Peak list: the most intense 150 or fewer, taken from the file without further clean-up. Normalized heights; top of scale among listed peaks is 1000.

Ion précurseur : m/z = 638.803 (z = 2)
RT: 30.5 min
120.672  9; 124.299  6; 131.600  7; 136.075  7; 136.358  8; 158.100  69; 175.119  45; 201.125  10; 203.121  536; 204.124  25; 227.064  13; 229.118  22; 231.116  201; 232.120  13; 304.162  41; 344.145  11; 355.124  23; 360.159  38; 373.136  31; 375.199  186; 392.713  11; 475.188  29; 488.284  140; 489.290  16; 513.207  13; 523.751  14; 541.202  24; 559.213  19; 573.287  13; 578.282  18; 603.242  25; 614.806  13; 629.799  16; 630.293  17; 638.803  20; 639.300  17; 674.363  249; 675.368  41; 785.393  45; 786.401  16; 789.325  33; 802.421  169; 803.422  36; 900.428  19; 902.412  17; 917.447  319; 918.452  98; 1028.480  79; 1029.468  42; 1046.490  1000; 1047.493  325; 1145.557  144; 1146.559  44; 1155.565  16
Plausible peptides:
1. MVEDQWIAER	0.99
Chemical formula: C55H85N15O18S
Bond coverage: 9 of 9
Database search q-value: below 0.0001
Stretches of unproven order: none
Matched peaks: 175.119 (y1) | 201.125 (int(VE-CO)) | 203.121 (a2) | 204.124 (a2 isotope) | 229.118 (int(VE)) | 231.116 (b2) | 232.120 (b2 isotope) | 304.162 (y2) | 344.145 (int(VED)) | 355.124 (int(EDQ-H2O)) | 360.159 (b3) | 373.136 (int(EDQ)) | 375.199 (y3) | 392.713 (y6-H2O++) | 475.188 (b4) | 488.284 (y4) | 489.290 (y4 isotope) | 523.751 (y8++) | 559.213 (int(EDQW)) | 573.287 (y9++) | 603.242 (b5) | 629.799 (precursor-H2O++) | 630.293 (precursor-NH3++) | 638.803 (precursor++) | 639.300 (precursor++ isotope) | 674.363 (y5) | 675.368 (y5 isotope) | 785.393 (y6-NH3) | 786.401 (y6-NH3 isotope) | 789.325 (b6) | 802.421 (y6) | 803.422 (y6 isotope) | 900.428 (y7-NH3) | 902.412 (b7) | 917.447 (y7) | 918.452 (y7 isotope) | 1028.480 (y8-H2O) | 1029.468 (y8-NH3) | 1046.490 (y8) | 1047.493 (y8 isotope) | 1145.557 (y9) | 1146.559 (y9 isotope)

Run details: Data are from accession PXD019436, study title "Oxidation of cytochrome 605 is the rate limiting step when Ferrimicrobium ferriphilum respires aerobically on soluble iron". The biological material was derived from Ferrimicrobium acidiphilum DSM 19497. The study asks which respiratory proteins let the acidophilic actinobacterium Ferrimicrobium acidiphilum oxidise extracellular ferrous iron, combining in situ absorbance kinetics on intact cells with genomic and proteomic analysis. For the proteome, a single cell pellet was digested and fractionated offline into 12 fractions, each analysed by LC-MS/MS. Sample details: strain: DSM 19497; material: cells. Enzyme used for proteolysis: trypsin. Instrument: Orbitrap Fusion; fragmentation: HCD.